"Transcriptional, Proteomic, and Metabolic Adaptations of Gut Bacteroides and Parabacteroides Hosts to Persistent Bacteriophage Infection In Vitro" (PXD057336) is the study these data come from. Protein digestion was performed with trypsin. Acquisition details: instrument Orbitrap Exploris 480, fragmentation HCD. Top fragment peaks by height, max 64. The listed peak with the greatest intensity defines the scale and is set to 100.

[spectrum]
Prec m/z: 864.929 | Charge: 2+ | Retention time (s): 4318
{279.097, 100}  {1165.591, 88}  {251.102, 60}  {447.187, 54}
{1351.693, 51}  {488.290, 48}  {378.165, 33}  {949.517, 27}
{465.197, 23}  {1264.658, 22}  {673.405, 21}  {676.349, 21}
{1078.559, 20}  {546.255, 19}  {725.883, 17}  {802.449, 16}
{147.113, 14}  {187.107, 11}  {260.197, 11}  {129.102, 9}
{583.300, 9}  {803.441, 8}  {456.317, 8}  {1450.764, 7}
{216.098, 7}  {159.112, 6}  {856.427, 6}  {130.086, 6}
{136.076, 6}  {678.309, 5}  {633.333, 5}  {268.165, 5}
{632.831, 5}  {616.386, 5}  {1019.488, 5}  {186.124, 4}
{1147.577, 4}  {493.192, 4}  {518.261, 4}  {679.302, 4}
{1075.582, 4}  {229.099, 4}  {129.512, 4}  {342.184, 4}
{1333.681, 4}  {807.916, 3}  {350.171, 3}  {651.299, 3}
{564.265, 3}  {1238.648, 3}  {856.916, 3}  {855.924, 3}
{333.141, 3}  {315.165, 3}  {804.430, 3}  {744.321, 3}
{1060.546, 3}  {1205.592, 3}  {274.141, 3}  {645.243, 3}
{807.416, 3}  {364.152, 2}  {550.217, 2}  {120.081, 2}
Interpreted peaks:
120.081: Imm-F
129.102: y1-H2O
130.086: y1-NH3
136.076: Imm-Y
147.113: y1
159.112: internal VS-CO
186.124: internal GK
187.107: internal VS
229.099: internal PM
251.102: a2
260.197: y2
274.141: internal SVS
279.097: b2
315.165: internal EGK
342.184: internal PML
350.171: a3
364.152: internal SEF
378.165: b3
447.187: b4-H2O
465.197: b4
488.290: y4
493.192: internal SEFE
546.255: b5-H2O
564.265: b5
583.300: y10++
616.386: y5
632.831: y11++
633.333: y11++ 13C
651.299: b6
673.405: y6
676.349: y12++
725.883: y13++
802.449: y7
807.416: y14++
807.916: y14++ 13C
855.924: prec-H2O++
949.517: y8
1060.546: y9-H2O
1078.559: y9
1147.577: y10-H2O
1165.591: y10
1264.658: y11
1333.681: y12-H2O
1351.693: y12
1450.764: y13
Top candidate: DYVSVSEFEGKPMLK
Conf.: high
Calculated monoisotopic mass: 1727.8440 Da
Backbone bonds with an ion: 13 of 14
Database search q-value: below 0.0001
Measured neutral mass: 1727.843 Da
Order not shown by the fragments: P12-M13